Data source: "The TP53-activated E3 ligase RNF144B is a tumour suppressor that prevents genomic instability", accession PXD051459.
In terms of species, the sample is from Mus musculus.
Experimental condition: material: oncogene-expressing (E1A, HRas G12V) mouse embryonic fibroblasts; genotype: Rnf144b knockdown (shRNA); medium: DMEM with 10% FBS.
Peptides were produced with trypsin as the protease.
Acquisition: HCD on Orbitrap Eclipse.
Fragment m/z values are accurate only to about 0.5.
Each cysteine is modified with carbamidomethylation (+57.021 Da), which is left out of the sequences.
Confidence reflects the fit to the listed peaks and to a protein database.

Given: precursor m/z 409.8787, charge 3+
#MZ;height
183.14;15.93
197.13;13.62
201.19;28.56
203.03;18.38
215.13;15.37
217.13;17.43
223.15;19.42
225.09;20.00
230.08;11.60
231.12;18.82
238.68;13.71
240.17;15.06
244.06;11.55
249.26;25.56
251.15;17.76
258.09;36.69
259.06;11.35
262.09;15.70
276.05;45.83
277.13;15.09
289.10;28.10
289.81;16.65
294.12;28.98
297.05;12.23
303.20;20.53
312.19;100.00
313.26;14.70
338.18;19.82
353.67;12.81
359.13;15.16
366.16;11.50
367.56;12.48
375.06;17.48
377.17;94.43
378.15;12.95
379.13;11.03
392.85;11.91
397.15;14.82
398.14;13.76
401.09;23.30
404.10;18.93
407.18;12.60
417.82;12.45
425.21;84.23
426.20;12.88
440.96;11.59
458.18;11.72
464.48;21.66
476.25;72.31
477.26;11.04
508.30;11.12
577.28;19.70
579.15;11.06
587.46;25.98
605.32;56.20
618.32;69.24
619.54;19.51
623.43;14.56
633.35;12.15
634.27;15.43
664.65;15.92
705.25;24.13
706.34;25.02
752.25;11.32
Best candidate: SSHLPTEVTEK, probability 0.99
Theoretical neutral mass: 1226.6143 Da; Intensity explained: 43%; Bonds covered: 6 of 10; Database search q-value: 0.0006; Source protein: Microtubule-associated protein 1B (Map1b, P14873); Organism: Mus musculus; Observed mass: 1226.614 Da
Peak assignments: 312.19 is b_6^2 or b_3 | 377.17 is y_3 | 425.21 is b_4 | 476.25 is y_4 | 605.32 is y_5 | 276.05 is y_2 | 258.09 is y_2-18 | 294.12 is b_3-18 or y_5-18^2 | 706.34 is y_6 | 303.20 is y_5^2 or b_6-18^2 | 359.13 is y_3-18 | 378.15 is y_3+i | 353.67 is y_6^2 | 407.18 is b_4-18 | 752.25 is b_7 | 477.26 is y_4+i